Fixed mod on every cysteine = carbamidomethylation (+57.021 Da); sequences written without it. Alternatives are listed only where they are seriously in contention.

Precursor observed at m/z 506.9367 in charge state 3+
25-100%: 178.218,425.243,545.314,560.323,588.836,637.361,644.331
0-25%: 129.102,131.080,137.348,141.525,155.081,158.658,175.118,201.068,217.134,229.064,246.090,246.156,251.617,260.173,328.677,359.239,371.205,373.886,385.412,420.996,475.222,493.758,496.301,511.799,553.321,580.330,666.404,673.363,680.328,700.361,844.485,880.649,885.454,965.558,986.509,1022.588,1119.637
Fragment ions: 175.12 = y1 +R; 359.24 = y3 +AL; 496.30 = y4 +H; 553.32 = y5 +G; 666.40 = y6 +L; 965.56 = y8 +GK(+114.04); 1022.59 = y9 +G; 511.80 = y9++; 1119.64 = y10 +P; 560.32 = y10++; 588.84 = y11++ +G; 637.36 = y12++ +P; 425.24 = y12+++; 246.09 = b2 +MN; 580.33 = y11-NH3++; 229.06 = b2-NH3; 155.08 = int(PG)
Top candidate: MNPGPGGK(+114.04)LGHALR (confident)
Bonds covered: 10 of 13
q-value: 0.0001
Organism: Homo sapiens
Neutral mass: 1517.788 Da
Order not fixed by the main ion series: M1-N2, G7-K8, A12-L13

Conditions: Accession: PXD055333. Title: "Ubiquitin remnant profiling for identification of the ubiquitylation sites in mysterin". Sample origin: Homo sapiens. Sample conditions: strain: HEK293T; material: cells; genotype: mysterin RING finger and RZ finger mutant (H4014N/H4509A) overexpression; extract: K-ε-GG ubiquitin remnant peptide enrichment. Enzymatic digestion was performed using trypsin. Fragmentation: HCD; instrument: Orbitrap Fusion Lumos.